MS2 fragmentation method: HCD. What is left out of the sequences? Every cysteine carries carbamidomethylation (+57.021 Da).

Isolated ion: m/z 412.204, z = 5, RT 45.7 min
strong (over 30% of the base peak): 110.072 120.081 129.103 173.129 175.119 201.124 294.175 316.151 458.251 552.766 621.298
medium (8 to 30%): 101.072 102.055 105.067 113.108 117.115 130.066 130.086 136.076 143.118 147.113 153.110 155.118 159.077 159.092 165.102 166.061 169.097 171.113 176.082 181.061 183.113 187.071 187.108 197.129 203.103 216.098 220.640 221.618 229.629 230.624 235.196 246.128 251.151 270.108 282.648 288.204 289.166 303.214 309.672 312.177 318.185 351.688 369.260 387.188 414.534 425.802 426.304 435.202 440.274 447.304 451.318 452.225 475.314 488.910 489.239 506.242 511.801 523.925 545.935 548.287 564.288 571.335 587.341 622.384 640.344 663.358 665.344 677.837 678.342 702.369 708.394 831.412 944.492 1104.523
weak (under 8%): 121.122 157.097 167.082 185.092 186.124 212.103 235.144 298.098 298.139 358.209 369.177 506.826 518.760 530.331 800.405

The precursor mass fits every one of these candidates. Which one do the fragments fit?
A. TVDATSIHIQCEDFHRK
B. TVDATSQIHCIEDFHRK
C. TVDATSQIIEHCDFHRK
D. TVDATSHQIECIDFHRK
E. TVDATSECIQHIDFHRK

Answer: B

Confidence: very high, 99%
Fragment matches: 101.072 (imm Q); 102.055 (imm E); 110.072 (imm H); 120.081 (imm F); 129.103 (y1-H2O); 130.086 (y1-NH3); 147.113 (y1); 159.077 (internal DA-CO); 173.129 (a2); 183.113 (b2-H2O); 187.071 (internal DA); 201.124 (b2); 216.098 (internal SQ); 220.640 (y3²⁺); 251.151 (internal IH); 294.175 (y4²⁺); 298.098 (internal HC); 298.139 (b3-H2O); 303.214 (y2); 316.151 (b3); 351.688 (y5²⁺); 369.177 (b4-H2O); 387.188 (b4); 414.534 (y9³⁺); 440.274 (y3); 452.225 (y10³⁺); 523.925 (y12³⁺); 552.766 (y8²⁺); 587.341 (y4); 621.298 (y9²⁺); 677.837 (y10²⁺); 678.342 (y10²⁺ M+1); 702.369 (y5); 831.412 (y6); 944.492 (y7); 1104.523 (y8)
Probable co-eluting peptide: VAHQQVLPWR (3+, m/z 411.90): 171.113 (b2); 175.119 (y1); 458.251 (y3); 564.288 (b5); 571.335 (y4); 663.358 (b6)